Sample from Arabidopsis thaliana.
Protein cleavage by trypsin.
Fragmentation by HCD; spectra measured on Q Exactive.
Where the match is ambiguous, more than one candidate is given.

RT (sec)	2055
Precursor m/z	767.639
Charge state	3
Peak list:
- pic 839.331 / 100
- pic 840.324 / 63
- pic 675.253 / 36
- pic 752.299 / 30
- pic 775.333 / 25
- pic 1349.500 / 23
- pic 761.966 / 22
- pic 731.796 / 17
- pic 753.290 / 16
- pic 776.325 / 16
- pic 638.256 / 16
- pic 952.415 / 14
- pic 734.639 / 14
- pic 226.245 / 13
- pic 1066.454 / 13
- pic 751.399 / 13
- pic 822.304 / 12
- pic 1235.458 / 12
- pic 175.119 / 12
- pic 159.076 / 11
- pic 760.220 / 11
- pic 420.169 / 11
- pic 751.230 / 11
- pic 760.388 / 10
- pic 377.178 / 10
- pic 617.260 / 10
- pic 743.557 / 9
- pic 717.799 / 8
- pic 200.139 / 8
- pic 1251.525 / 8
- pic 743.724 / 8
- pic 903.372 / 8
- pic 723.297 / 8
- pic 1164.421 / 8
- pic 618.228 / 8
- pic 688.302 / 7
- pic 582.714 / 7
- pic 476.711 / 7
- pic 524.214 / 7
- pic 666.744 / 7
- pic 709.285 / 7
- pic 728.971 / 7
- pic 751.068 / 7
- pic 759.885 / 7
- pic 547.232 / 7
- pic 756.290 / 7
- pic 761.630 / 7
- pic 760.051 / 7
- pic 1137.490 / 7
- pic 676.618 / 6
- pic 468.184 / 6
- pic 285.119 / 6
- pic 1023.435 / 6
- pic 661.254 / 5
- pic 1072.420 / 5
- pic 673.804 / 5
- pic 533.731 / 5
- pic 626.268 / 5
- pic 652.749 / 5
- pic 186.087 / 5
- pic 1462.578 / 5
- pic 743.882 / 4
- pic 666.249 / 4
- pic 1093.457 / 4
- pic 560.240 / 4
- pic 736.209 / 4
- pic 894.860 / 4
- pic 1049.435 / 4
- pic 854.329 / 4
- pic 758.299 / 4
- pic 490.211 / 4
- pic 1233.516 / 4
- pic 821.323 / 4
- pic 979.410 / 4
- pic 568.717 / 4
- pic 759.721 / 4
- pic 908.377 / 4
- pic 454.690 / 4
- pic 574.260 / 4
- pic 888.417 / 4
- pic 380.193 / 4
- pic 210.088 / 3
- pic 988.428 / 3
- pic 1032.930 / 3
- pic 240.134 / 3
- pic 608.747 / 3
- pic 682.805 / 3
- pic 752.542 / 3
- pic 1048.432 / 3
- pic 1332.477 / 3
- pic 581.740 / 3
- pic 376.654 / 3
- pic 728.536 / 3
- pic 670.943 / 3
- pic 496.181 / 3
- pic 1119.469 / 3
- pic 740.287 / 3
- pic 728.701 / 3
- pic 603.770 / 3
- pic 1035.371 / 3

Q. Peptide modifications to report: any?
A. Yes, as follows: phosphorylation on S3 and oxidation on M18.

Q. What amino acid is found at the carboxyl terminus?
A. R = arginine.

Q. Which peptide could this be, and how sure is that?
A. ASS(ph)GIEAHSDEANISNNM(ox)SDR (90%); else AS(ph)SGIEAHSDEANISNNM(ox)SDR (5%)
Same sequence; the site is what is uncertain.

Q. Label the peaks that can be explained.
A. 159.076 = b2, 175.119 = y1, 186.087 = internal AN, 285.119 = b4-H3PO4, 376.654 = y6 2+, 377.178 = y3, 420.169 = y7 2+, 468.184 = a5, 476.711 = y8 2+, 496.181 = b5, 524.214 = y4, 533.731 = y9 2+, 574.260 = y5-CH4SO, 582.714 = b11 2+, 618.228 = b12 2+, 626.268 = b13-H3PO4 2+, 638.256 = y5, 666.249 = b13-H2O 2+, 666.744 = b13-NH3 2+, 675.253 = b13 2+, 682.805 = b14-H3PO4 2+, 688.302 = y6-CH4SO, 731.796 = b14 2+, 752.299 = y6, 761.966 = parent-NH3 3+, 775.333 = y7-CH4SO, 821.323 = y7-H2O, 822.304 = y7-NH3, 839.331 = y7, 888.417 = y8-CH4SO, 894.860 = y16-NH3 2+, 903.372 = y16 2+, 952.415 = y8, 979.410 = y18-H2O 2+, 988.428 = y18 2+, 1035.371 = b10, 1049.435 = y9-NH3, 1066.454 = y9, 1137.490 = y10, 1164.421 = b11, 1235.458 = b12, 1251.525 = b13-H3PO4, 1332.477 = b13-NH3, 1349.500 = b13, 1462.578 = b14

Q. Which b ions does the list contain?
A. b2, b5, b10, b11, b12, b13 and b14.

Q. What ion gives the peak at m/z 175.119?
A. The signal at m/z 175.119 corresponds to y1, namely the last residue (R), charge 1+.